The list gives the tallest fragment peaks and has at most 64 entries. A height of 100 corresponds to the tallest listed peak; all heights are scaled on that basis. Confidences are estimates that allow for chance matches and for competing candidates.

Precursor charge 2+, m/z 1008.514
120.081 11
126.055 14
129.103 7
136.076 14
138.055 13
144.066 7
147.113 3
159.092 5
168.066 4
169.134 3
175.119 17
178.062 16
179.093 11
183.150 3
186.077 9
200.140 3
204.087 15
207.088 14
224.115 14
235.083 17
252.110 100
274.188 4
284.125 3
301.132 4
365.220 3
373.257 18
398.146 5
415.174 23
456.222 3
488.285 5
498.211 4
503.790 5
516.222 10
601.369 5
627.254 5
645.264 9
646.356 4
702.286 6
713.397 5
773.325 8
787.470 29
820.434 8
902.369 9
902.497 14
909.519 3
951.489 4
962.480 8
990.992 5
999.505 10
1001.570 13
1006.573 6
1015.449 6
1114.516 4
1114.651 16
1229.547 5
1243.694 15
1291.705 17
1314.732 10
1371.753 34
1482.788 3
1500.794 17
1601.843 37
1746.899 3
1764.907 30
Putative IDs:
* (cam)-GHYTEGAELVDSVLDVVR: 80%
* GH(cam)YTEGAELVDSVLDVVR: 5%
The doubt is over which residue is modified.
Ion assignments (first sequence): imm(Y) = 136.076, y(1) = 175.119, a(2) = 224.115, b(2) = 252.110, y(2) = 274.188, int(HY) = 301.132, y(3) = 373.257, b(3) = 415.174, y(4) = 488.285, b(4)-18 = 498.211, b(4) = 516.222, y(5) = 601.369, b(5)-18 = 627.254, b(5) = 645.264, b(6) = 702.286, b(7) = 773.325, y(7) = 787.470, b(8) = 902.369, y(8) = 902.497, y(17)^2 = 951.489, precursor-18^2 = 999.505, y(9) = 1001.570, b(9) = 1015.449, b(10) = 1114.516, y(10) = 1114.651, b(11) = 1229.547, y(11) = 1243.694, y(12) = 1314.732, y(13) = 1371.753, y(14)-18 = 1482.788, y(14) = 1500.794, y(15) = 1601.843, y(16)-18 = 1746.899, y(16) = 1764.907

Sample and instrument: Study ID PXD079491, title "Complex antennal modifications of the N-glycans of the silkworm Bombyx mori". The specimen is from Bombyx mori. Conditions of this sample: extract: HILIC glycopeptide enrichment, trypsin in-solution digest. Digested with trypsin. Fragment spectra were generated by HCD and measured on Q Exactive HF.